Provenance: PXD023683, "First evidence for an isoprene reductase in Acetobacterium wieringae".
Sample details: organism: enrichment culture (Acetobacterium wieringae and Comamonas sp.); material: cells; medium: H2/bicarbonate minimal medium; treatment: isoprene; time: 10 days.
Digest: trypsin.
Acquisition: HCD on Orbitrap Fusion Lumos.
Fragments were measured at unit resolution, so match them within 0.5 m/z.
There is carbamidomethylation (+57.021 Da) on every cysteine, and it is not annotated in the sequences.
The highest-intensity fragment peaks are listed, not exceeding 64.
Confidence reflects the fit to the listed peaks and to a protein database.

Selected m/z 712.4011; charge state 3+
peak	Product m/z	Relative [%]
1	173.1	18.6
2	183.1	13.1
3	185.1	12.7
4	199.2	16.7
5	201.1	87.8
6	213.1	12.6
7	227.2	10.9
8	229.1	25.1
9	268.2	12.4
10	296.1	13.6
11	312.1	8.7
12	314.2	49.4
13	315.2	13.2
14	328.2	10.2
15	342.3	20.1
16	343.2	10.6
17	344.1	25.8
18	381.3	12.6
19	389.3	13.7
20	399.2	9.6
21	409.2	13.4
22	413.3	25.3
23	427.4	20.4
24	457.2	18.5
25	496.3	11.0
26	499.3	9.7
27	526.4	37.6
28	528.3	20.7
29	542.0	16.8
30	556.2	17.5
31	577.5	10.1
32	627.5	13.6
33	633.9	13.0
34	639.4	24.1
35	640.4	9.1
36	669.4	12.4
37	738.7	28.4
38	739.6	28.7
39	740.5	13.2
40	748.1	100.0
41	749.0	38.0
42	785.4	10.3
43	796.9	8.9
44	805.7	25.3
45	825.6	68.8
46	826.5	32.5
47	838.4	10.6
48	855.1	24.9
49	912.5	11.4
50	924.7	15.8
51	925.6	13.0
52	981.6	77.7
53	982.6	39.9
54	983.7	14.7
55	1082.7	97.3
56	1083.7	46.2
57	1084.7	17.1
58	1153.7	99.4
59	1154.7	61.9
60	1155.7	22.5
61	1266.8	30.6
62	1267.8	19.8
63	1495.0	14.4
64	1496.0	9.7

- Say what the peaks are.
  748.1 -> y(14)(2+), 1153.7 -> y(11), 1082.7 -> y(10), 201.1 -> b(2), 981.6 -> y(9), 825.6 -> y(7), 1154.7 -> y(11) iso1, 314.2 -> b(3), 1083.7 -> y(10) iso1, 526.4 -> y(4) or b(5), 826.5 -> y(7) iso1, 1266.8 -> y(12), 805.7 -> y(15)(2+) or b(16)(2+), 413.3 -> y(7)(2+), 855.1 -> y(16)(2+), 639.4 -> y(5), 427.4 -> b(4), 1267.8 -> y(12) iso1, 173.1 -> a(2), 542.0 -> y(10)(2+), 924.7 -> y(8), 1495.0 -> y(14), 389.3 -> y(3), 296.1 -> b(3)-H2O, 409.2 -> b(4)-H2O, 183.1 -> b(2)-H2O, 633.9 -> y(12)(2+), 577.5 -> y(11)(2+), 499.3 -> y(14)(3+), 1496.0 -> y(14) iso1, 640.4 -> y(5) iso1

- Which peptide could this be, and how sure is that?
  EAIIVDPMLATGVSVIHTIR [confident]

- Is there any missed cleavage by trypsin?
  Count: 0.

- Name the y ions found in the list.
  y3, y5, y7, y8, y9, y10, y11, y12, y14 and y16.

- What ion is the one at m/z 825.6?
  The m/z 825.6 peak is y(7), meaning the last 7 residues (SVIHTIR), charge 1+.

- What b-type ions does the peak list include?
  b2, b3 and b4.